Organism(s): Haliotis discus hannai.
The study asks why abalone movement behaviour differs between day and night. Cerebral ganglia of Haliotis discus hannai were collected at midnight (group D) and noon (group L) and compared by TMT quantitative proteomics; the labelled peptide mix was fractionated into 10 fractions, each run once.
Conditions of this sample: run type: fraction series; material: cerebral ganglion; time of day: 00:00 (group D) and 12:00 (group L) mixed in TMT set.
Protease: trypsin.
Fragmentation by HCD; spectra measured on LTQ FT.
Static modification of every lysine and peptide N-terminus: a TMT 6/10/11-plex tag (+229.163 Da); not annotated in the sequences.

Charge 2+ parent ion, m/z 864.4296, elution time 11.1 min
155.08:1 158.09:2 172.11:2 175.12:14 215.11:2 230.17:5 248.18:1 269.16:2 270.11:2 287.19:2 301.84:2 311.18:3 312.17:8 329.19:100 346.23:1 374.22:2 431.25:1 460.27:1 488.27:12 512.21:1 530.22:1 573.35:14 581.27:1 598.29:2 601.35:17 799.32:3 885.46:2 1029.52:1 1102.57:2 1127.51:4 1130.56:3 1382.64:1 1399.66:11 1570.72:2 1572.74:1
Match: GSGGIP(ox)GNSGTPGDPGR
Confidence: likely
Lower-ranked matches: none in contention
Annotated peaks: 155.08: int PG, 158.09: y1-NH3, 175.12: y1, 215.11: y2-NH3, 230.17: whole tag, 270.11: int PGD, 287.19: b1, 311.18: y3-H2O, 312.17: y3-NH3, 329.19: y3, 346.23: a2, 374.22: b2, 431.25: b3, 460.27: a4, 488.27: b4, 530.22: int P(ox)GNSGT, 573.35: a5, 581.27: y6-NH3, 598.29: y6, 601.35: b5, 885.46: b8, 1029.52: b10, 1102.57: a11, 1127.51: y12, 1130.56: b11, 1382.64: b14-NH3, 1399.66: b14